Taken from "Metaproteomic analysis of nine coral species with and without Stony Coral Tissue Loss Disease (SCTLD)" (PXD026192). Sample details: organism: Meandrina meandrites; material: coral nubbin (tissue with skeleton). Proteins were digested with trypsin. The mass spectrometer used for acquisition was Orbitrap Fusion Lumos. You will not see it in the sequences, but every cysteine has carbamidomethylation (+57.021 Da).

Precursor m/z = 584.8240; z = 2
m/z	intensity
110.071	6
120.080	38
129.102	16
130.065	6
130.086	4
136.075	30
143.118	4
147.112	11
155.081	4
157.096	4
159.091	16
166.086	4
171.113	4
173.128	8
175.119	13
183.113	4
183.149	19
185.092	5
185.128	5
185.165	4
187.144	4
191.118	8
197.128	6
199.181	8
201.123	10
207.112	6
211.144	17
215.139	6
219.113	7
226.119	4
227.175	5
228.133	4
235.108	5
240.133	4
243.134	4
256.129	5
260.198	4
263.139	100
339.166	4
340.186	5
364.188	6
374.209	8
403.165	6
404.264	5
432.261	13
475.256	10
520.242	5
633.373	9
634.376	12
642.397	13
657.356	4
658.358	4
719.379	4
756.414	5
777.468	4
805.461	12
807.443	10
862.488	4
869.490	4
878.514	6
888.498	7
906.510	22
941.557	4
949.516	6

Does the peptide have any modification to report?
Modifications to report: none.

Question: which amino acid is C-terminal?
Phenylalanine, written F.

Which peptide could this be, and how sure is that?
KGFVPLYTPF, high, 99%

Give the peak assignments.
mz,ion
166.086,y1
263.139,y2
364.188,y3
432.261,b4
642.397,b6
805.461,b7
906.510,b8
719.379,y6-18
888.498,b8-18
404.264,a4
777.468,a7
878.514,a8
183.149,int PL-28
197.128,int VP
211.144,int PL
374.209,int PLY
475.256,int PLYT
120.080,immonium F
136.075,immonium Y

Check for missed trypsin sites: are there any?
1: after K1.

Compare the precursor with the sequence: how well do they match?
m/z (calc) = 584.8237; error = +0.5 ppm.

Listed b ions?
b4, b6, b7 and b8.

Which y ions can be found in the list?
y1, y2 and y3.